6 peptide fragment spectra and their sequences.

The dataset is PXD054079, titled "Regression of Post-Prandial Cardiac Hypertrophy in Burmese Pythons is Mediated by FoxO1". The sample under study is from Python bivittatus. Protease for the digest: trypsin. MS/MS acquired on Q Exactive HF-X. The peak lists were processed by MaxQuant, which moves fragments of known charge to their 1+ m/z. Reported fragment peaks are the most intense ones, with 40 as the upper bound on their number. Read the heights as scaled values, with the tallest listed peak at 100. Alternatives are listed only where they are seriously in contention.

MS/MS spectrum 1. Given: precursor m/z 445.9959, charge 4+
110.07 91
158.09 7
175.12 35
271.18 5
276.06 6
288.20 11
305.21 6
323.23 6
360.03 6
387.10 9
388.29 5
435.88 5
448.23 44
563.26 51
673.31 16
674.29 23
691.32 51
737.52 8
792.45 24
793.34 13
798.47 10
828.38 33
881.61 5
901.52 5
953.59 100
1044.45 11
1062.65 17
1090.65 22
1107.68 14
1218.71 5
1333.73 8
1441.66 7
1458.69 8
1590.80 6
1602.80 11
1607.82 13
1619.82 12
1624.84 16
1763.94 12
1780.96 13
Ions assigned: 175.12 -> y(1), 288.20 -> y(2), 448.23 -> y(3), 563.26 -> y(4), 691.32 -> y(5), 828.38 -> y(6), 1044.45 -> y(8), 737.52 -> b(1), 953.59 -> b(3), 1090.65 -> b(4), 1218.71 -> b(5), 1333.73 -> b(6), 158.09 -> y(1)-17, 271.18 -> y(2)-17, 673.31 -> y(5)-18, 674.29 -> y(5)-17, 1062.65 -> a(4), 1780.96 -> precursor, 276.06 -> DC[+57.0215] internal, 110.07 -> immonium H, 305.21 -> intact tag
Peptide matches:
1. [+304.2071]-K[+304.2071]TDHQDC[+57.0215]IR	very high, 99%
PTMs: a TMTpro tag on the N-terminus, a TMTpro tag on K1 and carbamidomethylation on C7 | Backbone bonds with an ion: 7 of 8 | Order not fixed by the main ion series: T2-D3

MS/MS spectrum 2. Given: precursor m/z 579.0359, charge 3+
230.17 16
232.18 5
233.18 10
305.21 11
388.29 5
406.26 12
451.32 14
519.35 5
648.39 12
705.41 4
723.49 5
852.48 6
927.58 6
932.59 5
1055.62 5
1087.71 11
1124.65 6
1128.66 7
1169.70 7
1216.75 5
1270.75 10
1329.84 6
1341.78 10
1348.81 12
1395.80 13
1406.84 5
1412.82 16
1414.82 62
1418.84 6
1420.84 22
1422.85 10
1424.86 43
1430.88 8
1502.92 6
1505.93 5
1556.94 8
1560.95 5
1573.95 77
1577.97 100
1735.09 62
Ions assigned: 451.32 -> y(1), 1087.71 -> y(4), 1216.75 -> y(5), 1329.84 -> y(6), 406.26 -> b(1), 519.35 -> b(2), 648.39 -> b(3), 705.41 -> b(4), 852.48 -> b(5), 1735.09 -> precursor, 305.21 -> intact tag
Peptide matches:
1. [+304.2071]-TLEGFK[+304.2071]K[+304.2071]	high, 90%
PTMs: a TMTpro tag on the N-terminus, a TMTpro tag on K6 and a TMTpro tag on K7 | Backbone bonds with an ion: 6 of 6 | Order not fixed by the main ion series: none

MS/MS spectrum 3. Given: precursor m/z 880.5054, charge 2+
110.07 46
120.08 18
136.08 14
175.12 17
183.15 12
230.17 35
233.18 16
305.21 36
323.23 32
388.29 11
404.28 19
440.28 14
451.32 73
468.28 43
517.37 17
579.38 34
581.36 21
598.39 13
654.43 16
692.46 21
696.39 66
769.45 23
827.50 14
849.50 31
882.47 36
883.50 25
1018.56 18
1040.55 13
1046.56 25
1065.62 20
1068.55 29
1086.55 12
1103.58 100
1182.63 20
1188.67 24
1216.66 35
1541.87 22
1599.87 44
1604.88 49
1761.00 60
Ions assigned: 451.32 -> y(1), 579.38 -> y(2), 692.46 -> y(3), 468.28 -> b(1), 581.36 -> b(2), 696.39 -> b(3), 882.47 -> b(4), 1068.55 -> b(5), 440.28 -> a(1), 1040.55 -> a(5), 136.08 -> immonium Y, 305.21 -> intact tag
Peptide matches:
1. [+304.2071]-YIDWWIQK[+304.2071]	very high, 99%
PTMs: a TMTpro tag on the N-terminus and a TMTpro tag on K8 | Backbone bonds with an ion: 7 of 7 | Order not fixed by the main ion series: none

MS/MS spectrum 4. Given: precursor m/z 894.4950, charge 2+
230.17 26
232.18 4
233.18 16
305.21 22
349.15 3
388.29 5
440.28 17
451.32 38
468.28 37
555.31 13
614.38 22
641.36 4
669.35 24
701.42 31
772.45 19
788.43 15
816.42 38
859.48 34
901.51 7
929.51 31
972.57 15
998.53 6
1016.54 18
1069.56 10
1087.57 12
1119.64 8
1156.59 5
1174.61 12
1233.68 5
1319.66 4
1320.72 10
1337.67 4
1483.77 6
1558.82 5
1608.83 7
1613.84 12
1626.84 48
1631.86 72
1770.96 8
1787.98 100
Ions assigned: 451.32 -> y(1), 614.38 -> y(2), 701.42 -> y(3), 772.45 -> y(4), 859.48 -> y(5), 972.57 -> y(6), 1119.64 -> y(7), 1233.68 -> y(8), 1320.72 -> y(9), 468.28 -> b(1), 555.31 -> b(2), 669.35 -> b(3), 816.42 -> b(4), 929.51 -> b(5), 1016.54 -> b(6), 1087.57 -> b(7), 1174.61 -> b(8), 1337.67 -> b(9), 998.53 -> b(6)-18, 1069.56 -> b(7)-18, 1156.59 -> b(8)-18, 1319.66 -> b(9)-18, 440.28 -> a(1), 641.36 -> a(3), 788.43 -> a(4), 901.51 -> a(5), 1787.98 -> precursor, 349.15 -> SNF internal, 305.21 -> intact tag
Peptide matches:
1. [+304.2071]-YSNFLSASYK[+304.2071]	very high, 99%
PTMs: a TMTpro tag on the N-terminus and a TMTpro tag on K10 | Backbone bonds with an ion: 9 of 9 | Order not fixed by the main ion series: none

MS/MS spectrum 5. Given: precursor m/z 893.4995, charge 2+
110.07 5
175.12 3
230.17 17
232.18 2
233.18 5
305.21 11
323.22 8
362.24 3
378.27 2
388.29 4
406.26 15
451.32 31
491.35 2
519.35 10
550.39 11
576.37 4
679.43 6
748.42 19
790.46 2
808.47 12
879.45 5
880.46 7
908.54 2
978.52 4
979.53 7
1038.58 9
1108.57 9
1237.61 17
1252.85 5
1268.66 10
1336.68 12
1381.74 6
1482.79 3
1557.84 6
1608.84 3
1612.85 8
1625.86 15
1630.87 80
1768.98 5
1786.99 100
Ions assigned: 451.32 -> y(1), 550.39 -> y(2), 679.43 -> y(3), 808.47 -> y(4), 1038.58 -> y(6), 406.26 -> b(1), 519.35 -> b(2), 576.37 -> b(3), 748.42 -> b(5), 879.45 -> b(6), 978.52 -> b(7), 790.46 -> y(4)-18, 378.27 -> a(1), 491.35 -> a(2), 305.21 -> intact tag
Peptide matches:
1. [+304.2071]-TIGGDMVEEVK[+304.2071]	very high, 99%
PTMs: a TMTpro tag on the N-terminus and a TMTpro tag on K11 | Backbone bonds with an ion: 9 of 10 | Order not fixed by the main ion series: G4-D5

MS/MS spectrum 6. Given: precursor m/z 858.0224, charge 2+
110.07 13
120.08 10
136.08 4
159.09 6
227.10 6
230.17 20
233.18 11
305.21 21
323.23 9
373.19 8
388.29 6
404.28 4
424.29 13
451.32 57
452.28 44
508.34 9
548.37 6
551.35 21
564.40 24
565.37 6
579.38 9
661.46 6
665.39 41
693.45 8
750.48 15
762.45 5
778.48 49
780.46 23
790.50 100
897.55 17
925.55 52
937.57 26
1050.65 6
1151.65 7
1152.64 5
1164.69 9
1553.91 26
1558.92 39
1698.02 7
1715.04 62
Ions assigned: 451.32 -> y(1), 564.40 -> y(2), 693.45 -> y(3), 790.50 -> y(4), 937.57 -> y(5), 1050.65 -> y(6), 1164.69 -> y(7), 452.28 -> b(1), 551.35 -> b(2), 665.39 -> b(3), 778.48 -> b(4), 925.55 -> b(5), 1151.65 -> b(7), 424.29 -> a(1), 750.48 -> a(4), 897.55 -> a(5), 1715.04 -> precursor, 227.10 -> PE internal, 120.08 -> immonium F, 305.21 -> intact tag
Peptide matches:
1. [+304.2071]-FVNLFPEIK[+304.2071]	very high, 99%
PTMs: a TMTpro tag on the N-terminus and a TMTpro tag on K9 | Backbone bonds with an ion: 8 of 8 | Order not fixed by the main ion series: none